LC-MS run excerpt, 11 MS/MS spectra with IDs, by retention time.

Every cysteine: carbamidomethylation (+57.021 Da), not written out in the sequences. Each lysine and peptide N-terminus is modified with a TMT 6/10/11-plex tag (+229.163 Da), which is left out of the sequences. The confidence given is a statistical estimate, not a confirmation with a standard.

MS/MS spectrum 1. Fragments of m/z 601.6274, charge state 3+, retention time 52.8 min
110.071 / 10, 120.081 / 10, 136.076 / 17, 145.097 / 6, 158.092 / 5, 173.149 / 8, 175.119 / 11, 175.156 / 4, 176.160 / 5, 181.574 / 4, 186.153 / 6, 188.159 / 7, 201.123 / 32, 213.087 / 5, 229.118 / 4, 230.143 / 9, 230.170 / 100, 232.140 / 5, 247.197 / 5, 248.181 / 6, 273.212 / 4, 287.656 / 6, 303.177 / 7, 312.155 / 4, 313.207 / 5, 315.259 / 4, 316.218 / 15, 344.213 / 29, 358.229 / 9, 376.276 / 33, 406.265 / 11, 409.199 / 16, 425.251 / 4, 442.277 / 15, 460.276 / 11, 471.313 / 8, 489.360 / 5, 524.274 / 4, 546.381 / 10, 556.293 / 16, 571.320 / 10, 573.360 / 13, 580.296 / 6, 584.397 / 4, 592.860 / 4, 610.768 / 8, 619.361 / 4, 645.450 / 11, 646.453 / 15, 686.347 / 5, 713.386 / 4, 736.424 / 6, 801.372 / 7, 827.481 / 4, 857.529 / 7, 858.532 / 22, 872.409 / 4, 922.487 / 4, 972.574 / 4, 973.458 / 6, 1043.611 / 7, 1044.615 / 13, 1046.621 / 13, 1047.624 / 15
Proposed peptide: M[Oxidation]FLYADNEDRAGR - firm
Fragment assignments: 120.081 is immonium F, 136.076 is immonium Y, 158.092 is y1-NH3, 175.119 is y1, 230.143 is y4²⁺, 230.170 is cleaved tag, 232.140 is y2, 287.656 is y5²⁺, 303.177 is y3, 409.199 is y7²⁺, 460.276 is b2-CH4SO, 524.274 is b2, 556.293 is y5-H2O, 573.360 is b3-CH4SO, 580.296 is prec-CH4SO³⁺, 736.424 is b4-CH4SO, 922.487 is b6-CH4SO

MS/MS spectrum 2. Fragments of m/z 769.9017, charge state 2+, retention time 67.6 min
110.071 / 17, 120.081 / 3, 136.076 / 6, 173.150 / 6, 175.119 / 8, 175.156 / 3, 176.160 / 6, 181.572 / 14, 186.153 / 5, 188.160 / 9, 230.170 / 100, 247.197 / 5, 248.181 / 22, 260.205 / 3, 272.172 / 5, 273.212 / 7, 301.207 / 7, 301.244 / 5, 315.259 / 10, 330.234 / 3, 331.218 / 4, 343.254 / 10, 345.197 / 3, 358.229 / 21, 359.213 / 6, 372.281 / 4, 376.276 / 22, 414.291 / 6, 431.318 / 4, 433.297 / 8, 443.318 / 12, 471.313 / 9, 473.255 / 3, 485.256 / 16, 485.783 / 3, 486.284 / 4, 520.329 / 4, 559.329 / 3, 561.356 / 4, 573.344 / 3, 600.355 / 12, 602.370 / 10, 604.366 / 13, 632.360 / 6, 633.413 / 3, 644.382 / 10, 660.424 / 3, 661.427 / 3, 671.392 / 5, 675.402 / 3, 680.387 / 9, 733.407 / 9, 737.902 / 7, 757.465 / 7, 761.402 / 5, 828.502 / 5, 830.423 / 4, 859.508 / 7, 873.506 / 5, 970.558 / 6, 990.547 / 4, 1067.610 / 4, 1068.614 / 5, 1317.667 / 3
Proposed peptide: M[Oxidation]GDMPELSGK - good
Fragment assignments: 230.170 is cleaved tag, 376.276 is y1, 433.297 is y2, 485.256 is b3-CH4SO, 520.329 is y3, 633.413 is y4, 737.902 is prec-CH4SO²⁺, 859.508 is y6, 990.547 is y7

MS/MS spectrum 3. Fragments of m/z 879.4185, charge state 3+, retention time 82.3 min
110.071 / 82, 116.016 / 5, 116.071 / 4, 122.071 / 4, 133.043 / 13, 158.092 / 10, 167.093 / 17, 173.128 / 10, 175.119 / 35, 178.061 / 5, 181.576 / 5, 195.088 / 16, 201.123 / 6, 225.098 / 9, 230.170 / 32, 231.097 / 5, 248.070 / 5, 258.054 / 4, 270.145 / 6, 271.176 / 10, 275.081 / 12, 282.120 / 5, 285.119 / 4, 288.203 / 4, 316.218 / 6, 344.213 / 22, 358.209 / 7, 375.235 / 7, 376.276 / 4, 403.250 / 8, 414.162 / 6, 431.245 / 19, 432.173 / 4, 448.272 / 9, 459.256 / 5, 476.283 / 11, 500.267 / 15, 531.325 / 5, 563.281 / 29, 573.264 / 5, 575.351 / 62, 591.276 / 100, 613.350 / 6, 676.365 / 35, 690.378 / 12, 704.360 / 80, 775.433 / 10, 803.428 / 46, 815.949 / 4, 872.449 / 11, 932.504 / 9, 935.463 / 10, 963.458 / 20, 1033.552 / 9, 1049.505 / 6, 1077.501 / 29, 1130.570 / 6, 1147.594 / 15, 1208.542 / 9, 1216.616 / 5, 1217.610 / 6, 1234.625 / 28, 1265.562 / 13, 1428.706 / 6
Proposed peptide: NSCIVCNMGHSNTEIDVTSLR - firm
Fragment assignments: 110.071 is immonium H, 133.043 is immonium C(cam), 158.092 is y1-NH3, 167.093 is internal GH-CO, 173.128 is internal VT-CO, 175.119 is y1, 195.088 is internal GH, 201.123 is internal VT, 225.098 is internal HS, 230.170 is cleaved tag, 231.097 is internal TE, 248.070 is internal SC, 271.176 is y2-NH3, 275.081 is internal CN, 282.120 is internal GHS, 288.203 is y2, 316.218 is a1, 344.213 is b1, 358.209 is y3-NH3, 375.235 is y3, 403.250 is a2, 431.245 is b2, 432.173 is internal SNTE, 459.256 is y4-NH3, 476.283 is y4, 563.281 is a3, 573.264 is b3-H2O, 575.351 is y5, 591.276 is b3, 676.365 is a4, 690.378 is y6, 704.360 is b4, 775.433 is a5, 803.428 is b5, 932.504 is y8, 935.463 is a6, 963.458 is b6, 1033.552 is y9, 1049.505 is a7, 1077.501 is b7, 1130.570 is y10-NH3, 1147.594 is y10, 1208.542 is b8, 1216.616 is y11-H2O, 1217.610 is y11-NH3, 1234.625 is y11, 1265.562 is b9, 1428.706 is y13

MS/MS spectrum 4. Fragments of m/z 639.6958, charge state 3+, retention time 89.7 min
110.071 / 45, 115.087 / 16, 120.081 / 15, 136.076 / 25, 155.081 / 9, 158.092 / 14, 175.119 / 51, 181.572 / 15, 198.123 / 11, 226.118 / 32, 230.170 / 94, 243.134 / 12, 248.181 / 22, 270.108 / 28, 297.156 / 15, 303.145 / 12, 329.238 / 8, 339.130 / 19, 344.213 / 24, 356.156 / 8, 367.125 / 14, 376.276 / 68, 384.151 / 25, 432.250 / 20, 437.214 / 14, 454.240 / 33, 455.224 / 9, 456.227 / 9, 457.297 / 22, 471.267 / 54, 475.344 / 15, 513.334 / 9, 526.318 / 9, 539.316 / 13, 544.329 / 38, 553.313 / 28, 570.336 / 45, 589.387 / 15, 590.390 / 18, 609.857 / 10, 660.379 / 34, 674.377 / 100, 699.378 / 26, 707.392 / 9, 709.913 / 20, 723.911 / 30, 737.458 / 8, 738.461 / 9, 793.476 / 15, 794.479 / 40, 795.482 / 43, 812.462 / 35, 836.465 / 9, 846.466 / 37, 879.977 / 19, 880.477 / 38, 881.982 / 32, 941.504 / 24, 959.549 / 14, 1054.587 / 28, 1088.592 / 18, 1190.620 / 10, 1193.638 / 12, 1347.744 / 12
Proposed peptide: NLSYRLELEVPQAR - firm
Fragment assignments: 136.076 is immonium Y, 158.092 is y1-NH3, 175.119 is y1, 198.123 is internal PQ-CO, 226.118 is internal PQ, 230.170 is cleaved tag, 243.134 is internal LE, 297.156 is internal PQA, 344.213 is b1, 432.250 is b5²⁺, 454.240 is y4-NH3, 457.297 is b2, 471.267 is y4, 526.318 is b3-H2O, 544.329 is b3, 553.313 is b7²⁺, 570.336 is y5, 609.857 is b8²⁺, 674.377 is b9²⁺, 699.378 is y6, 707.392 is b4, 723.911 is b10²⁺, 812.462 is y7, 836.465 is b12²⁺, 846.466 is b5-NH3, 941.504 is y8, 959.549 is b6-NH3, 1054.587 is y9, 1088.592 is b7-NH3, 1347.744 is b9

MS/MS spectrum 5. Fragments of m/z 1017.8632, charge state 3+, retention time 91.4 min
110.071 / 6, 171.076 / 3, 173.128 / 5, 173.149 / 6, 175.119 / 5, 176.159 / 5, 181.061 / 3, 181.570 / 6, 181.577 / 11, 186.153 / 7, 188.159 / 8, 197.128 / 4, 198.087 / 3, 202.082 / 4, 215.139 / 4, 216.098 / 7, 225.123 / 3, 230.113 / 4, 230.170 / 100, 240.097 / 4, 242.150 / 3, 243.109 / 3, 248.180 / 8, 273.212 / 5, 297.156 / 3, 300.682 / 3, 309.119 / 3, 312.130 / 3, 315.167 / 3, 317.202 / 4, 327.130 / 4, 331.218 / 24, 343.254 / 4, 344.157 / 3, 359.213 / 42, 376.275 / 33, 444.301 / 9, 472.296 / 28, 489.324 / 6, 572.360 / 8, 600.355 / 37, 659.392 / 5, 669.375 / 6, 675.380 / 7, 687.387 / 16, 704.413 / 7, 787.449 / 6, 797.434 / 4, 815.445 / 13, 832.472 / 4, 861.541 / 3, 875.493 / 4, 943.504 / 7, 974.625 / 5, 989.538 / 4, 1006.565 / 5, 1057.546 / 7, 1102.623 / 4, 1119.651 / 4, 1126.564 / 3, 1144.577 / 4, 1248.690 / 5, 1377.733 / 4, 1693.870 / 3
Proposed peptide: ELQSQQNSITSTQEELNSLCRK - firm
Fragment assignments: 197.128 is internal IT-H2O, 198.087 is internal QS-H2O, 202.082 is internal NS, 215.139 is internal IT, 216.098 is internal QS, 230.113 is internal TQ, 230.170 is cleaved tag, 242.150 is internal LQ, 243.109 is internal QN, 297.156 is internal NSI-H2O, 315.167 is internal NSI, 331.218 is a1, 344.157 is internal QSQ, 359.213 is b1, 376.275 is y1, 444.301 is a2, 472.296 is b2, 572.360 is a3, 600.355 is b3, 659.392 is a4, 669.375 is b4-H2O, 675.380 is y3-NH3, 687.387 is b4, 787.449 is a5, 797.434 is b5-H2O, 815.445 is b5, 875.493 is y5-NH3, 943.504 is b6, 989.538 is y6-NH3, 1006.565 is y6, 1057.546 is b7, 1102.623 is y7-NH3, 1119.651 is y7, 1126.564 is b8-H2O, 1144.577 is b8, 1248.690 is y8, 1377.733 is y9, 1693.870 is y12

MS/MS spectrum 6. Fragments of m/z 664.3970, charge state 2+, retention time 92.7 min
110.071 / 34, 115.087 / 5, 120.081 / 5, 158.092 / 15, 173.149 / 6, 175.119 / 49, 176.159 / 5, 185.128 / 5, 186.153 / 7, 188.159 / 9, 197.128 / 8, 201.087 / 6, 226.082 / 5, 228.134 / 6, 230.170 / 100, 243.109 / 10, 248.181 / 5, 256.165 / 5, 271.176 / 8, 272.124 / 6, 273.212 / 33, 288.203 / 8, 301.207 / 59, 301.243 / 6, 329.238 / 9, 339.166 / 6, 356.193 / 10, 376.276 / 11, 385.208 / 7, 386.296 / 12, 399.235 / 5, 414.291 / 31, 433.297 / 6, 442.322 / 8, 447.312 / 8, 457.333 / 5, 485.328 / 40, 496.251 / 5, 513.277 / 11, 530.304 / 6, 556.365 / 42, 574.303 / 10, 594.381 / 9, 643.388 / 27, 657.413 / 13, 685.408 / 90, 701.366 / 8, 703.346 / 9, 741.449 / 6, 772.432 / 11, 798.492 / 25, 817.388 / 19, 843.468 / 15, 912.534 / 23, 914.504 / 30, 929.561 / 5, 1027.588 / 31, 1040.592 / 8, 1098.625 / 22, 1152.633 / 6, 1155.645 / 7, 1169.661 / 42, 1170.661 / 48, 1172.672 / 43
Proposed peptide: ALAAELNQLR - firm
Fragment assignments: 158.092 is y1-NH3, 175.119 is y1, 185.128 is internal LA, 201.087 is internal AE, 228.134 is internal LN, 230.170 is cleaved tag, 243.109 is internal NQ, 256.165 is internal LAA, 271.176 is y2-NH3, 272.124 is internal AAE, 273.212 is a1, 288.203 is y2, 301.207 is b1, 356.193 is internal LNQ, 385.208 is internal LAAE, 386.296 is a2, 399.235 is y3-NH3, 414.291 is b2, 457.333 is a3, 485.328 is b3, 513.277 is y4-NH3, 530.304 is y4, 556.365 is b4, 643.388 is y5, 657.413 is a5, 685.408 is b5, 772.432 is y6, 798.492 is b6, 843.468 is y7, 912.534 is b7, 914.504 is y8, 1027.588 is y9, 1040.592 is b8

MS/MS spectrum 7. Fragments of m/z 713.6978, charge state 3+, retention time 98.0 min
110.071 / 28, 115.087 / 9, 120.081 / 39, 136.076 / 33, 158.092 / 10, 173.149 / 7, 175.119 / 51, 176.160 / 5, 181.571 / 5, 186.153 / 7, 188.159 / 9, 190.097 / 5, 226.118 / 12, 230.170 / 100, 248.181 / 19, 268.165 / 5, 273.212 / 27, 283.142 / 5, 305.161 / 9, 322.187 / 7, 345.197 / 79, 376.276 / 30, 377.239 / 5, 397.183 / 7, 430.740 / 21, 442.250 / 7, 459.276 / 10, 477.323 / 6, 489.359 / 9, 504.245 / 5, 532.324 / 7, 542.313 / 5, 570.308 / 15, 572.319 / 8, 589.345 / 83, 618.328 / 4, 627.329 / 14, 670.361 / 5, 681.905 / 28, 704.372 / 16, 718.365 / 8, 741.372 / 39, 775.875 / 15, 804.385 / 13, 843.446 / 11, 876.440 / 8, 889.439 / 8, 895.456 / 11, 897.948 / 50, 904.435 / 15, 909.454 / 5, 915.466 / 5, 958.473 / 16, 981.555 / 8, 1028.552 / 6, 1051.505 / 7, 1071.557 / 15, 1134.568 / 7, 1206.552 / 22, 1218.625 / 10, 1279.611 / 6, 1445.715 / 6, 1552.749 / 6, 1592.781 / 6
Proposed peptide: DPQGNYFIDRDGPLFR - firm
Fragment assignments: 120.081 is immonium F, 136.076 is immonium Y, 158.092 is y1-NH3, 175.119 is y1, 226.118 is internal PQ, 230.170 is cleaved tag, 268.165 is internal GPL, 283.142 is internal PQG, 305.161 is y2-NH3, 322.187 is y2, 345.197 is b1, 397.183 is internal PQGN, 430.740 is y7²⁺, 442.250 is b2, 532.324 is y4, 542.313 is a3, 570.308 is b3, 572.319 is y5-NH3, 589.345 is y5, 618.328 is y10²⁺, 627.329 is b4, 704.372 is y6, 718.365 is b10²⁺, 741.372 is b5, 775.875 is b11²⁺, 804.385 is b12²⁺, 843.446 is y7-NH3, 876.440 is a6, 889.439 is y15-NH3²⁺, 897.948 is y15²⁺, 904.435 is b6, 909.454 is b14²⁺, 958.473 is y8-NH3, 1051.505 is b7, 1071.557 is y9-NH3, 1218.625 is y10-NH3, 1279.611 is b9, 1552.749 is y13-NH3

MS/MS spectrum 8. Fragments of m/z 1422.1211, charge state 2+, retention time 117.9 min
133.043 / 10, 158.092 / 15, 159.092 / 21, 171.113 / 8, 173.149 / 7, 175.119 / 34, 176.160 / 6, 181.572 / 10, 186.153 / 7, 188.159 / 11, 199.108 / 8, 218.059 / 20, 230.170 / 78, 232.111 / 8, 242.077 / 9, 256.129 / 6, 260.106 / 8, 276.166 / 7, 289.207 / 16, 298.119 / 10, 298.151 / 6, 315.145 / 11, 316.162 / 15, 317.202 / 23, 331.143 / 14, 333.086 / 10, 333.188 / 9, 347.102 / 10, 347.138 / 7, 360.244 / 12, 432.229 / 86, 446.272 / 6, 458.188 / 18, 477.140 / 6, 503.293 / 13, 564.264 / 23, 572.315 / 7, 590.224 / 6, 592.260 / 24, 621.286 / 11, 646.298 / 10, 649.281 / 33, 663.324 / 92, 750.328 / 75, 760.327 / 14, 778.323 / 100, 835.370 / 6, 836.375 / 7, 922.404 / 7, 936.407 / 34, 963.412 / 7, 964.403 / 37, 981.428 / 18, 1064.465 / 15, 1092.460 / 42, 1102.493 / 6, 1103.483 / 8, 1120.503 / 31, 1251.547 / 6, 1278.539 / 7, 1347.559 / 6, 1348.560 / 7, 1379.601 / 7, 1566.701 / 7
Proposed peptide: SDCGEWQWSVCVPTSGDCGLGTR - firm
Fragment assignments: 133.043 is immonium C(cam), 158.092 is y1-NH3, 159.092 is immonium W, 171.113 is internal GL, 175.119 is y1, 199.108 is internal PT, 218.059 is internal CG, 230.170 is cleaved tag, 232.111 is internal VC-CO, 260.106 is internal VC, 276.166 is y2, 289.207 is a1, 315.145 is internal WQ, 316.162 is y3-NH3, 317.202 is b1, 331.143 is internal CGL, 333.086 is internal DCG, 333.188 is y3, 347.102 is internal CGE, 347.138 is internal SVC, 432.229 is b2, 446.272 is y4, 458.188 is internal PTSGD, 503.293 is y5, 564.264 is a3, 592.260 is b3, 621.286 is a4, 646.298 is y6-NH3, 649.281 is b4, 663.324 is y6, 750.328 is a5, 778.323 is b5, 835.370 is y8, 922.404 is y9, 936.407 is a6, 964.403 is b6, 1064.465 is a7, 1092.460 is b7, 1102.493 is y11-H2O, 1103.483 is y11-NH3, 1120.503 is y11, 1278.539 is b8, 1347.559 is b9-H2O, 1348.560 is b9-H2O M+1, 1379.601 is y13

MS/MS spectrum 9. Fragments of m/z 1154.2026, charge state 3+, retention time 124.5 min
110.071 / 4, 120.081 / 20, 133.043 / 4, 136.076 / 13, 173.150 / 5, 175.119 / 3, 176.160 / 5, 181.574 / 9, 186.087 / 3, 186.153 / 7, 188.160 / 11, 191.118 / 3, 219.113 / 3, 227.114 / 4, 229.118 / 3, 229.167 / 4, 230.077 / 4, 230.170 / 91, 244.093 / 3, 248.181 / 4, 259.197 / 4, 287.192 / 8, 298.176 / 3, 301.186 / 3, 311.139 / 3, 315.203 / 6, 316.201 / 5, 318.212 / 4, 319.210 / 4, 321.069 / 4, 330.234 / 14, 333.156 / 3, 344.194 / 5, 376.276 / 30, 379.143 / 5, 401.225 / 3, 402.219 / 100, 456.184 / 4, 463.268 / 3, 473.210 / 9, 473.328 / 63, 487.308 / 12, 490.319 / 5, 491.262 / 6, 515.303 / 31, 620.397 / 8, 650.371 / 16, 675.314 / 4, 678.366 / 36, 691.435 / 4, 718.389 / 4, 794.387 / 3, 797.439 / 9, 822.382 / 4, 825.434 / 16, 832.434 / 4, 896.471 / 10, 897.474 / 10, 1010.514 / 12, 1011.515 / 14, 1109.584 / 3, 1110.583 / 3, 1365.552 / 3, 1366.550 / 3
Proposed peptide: GDLYFANVEENDSRNDYCCFAAFPK - firm
Fragment assignments: 120.081 is immonium F, 133.043 is immonium C(cam), 136.076 is immonium Y, 186.087 is internal AN, 191.118 is internal FA-CO, 219.113 is internal FA, 229.118 is internal DL, 230.077 is internal ND, 230.170 is cleaved tag, 244.093 is internal EN, 259.197 is a1, 287.192 is b1, 311.139 is internal YF, 321.069 is internal CC, 333.156 is internal FAN, 376.276 is y1, 379.143 is internal CFA, 402.219 is b2, 473.210 is internal NDSR, 473.328 is y2, 487.308 is a3, 515.303 is b3, 620.397 is y3, 650.371 is a4, 678.366 is b4, 691.435 is y4, 797.439 is a5, 825.434 is b5, 896.471 is b6, 897.474 is b6 M+1, 1010.514 is b7, 1011.515 is b7 M+1, 1109.584 is b8, 1110.583 is b8 M+1

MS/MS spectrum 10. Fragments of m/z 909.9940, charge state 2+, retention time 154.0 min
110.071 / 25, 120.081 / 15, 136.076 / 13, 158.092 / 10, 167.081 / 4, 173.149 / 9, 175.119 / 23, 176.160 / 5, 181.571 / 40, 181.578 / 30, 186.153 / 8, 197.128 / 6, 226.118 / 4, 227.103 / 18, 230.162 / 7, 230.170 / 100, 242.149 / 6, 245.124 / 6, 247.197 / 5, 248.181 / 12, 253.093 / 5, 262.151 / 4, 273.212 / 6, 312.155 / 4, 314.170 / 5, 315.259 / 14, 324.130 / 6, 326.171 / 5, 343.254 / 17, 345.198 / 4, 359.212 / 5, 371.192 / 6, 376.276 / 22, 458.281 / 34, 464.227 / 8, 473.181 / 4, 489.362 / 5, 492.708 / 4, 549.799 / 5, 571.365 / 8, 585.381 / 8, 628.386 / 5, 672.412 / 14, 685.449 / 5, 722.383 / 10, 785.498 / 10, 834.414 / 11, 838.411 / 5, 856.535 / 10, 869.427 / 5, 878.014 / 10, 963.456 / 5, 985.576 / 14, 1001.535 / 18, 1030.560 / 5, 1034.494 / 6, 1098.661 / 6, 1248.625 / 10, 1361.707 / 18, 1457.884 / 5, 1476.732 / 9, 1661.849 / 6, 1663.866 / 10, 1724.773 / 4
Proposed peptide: LDLTLAELQEMASR - firm
Fragment assignments: 158.092 is y1-NH3, 175.119 is y1, 230.170 is cleaved tag, 245.124 is y2-NH3, 262.151 is y2, 314.170 is internal LAE, 315.259 is a1, 343.254 is b1, 371.192 is internal ELQ, 458.281 is b2, 464.227 is y4, 571.365 is b3, 672.412 is b4, 785.498 is b5, 834.414 is y7, 856.535 is b6, 963.456 is y8, 985.576 is b7, 1034.494 is y9, 1098.661 is b8, 1248.625 is y11, 1361.707 is y12, 1476.732 is y13

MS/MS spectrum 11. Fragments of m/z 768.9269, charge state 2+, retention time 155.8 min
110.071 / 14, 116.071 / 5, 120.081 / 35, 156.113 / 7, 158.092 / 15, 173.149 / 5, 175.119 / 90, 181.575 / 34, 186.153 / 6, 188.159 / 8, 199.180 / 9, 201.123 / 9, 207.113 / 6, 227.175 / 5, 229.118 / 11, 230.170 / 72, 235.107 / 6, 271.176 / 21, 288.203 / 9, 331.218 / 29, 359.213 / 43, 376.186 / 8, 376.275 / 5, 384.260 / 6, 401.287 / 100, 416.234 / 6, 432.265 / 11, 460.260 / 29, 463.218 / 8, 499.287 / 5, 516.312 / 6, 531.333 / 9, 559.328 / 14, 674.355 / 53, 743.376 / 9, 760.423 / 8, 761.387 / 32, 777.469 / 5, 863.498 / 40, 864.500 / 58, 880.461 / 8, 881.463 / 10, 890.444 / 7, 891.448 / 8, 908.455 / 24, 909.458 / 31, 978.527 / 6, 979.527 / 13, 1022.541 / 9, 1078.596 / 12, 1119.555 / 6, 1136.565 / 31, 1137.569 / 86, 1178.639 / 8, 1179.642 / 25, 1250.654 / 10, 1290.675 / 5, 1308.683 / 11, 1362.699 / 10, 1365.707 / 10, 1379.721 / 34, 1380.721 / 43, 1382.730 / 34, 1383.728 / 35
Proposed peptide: ETVDSFLDLLR - firm
Fragment assignments: 120.081 is immonium F, 158.092 is y1-NH3, 175.119 is y1, 199.180 is internal LL-CO, 201.123 is internal TV, 207.113 is internal SF-CO, 227.175 is internal LL, 229.118 is internal LD, 230.170 is cleaved tag, 235.107 is internal SF, 271.176 is y2-NH3, 288.203 is y2, 331.218 is a1, 359.213 is b1, 376.186 is internal FLD, 384.260 is y3-NH3, 401.287 is y3, 432.265 is a2, 460.260 is b2, 463.218 is internal DSFL, 499.287 is y4-NH3, 516.312 is y4, 531.333 is a3, 559.328 is b3, 674.355 is b4, 743.376 is b5-H2O, 761.387 is b5, 863.498 is y7, 880.461 is a6, 890.444 is b6-H2O, 908.455 is b6, 978.527 is y8, 1136.565 is b8, 1178.639 is y10

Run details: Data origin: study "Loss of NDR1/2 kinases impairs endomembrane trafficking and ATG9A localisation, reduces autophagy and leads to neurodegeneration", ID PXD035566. Organism: Mus musculus. Recorded for this sample: strain: C57BL/6J background; material: hippocampus; time: postnatal day 20; extract: total proteome (phospho-enrichment flow-through), high-pH reversed-phase fraction; tmt mix: 5 control and 5 Ndr1/2 double knockout hippocampi; fraction: high-pH fraction 4. The proteins had been digested by trypsin. The peptide ions were fragmented by HCD; the mass spectrometer was Orbitrap Eclipse.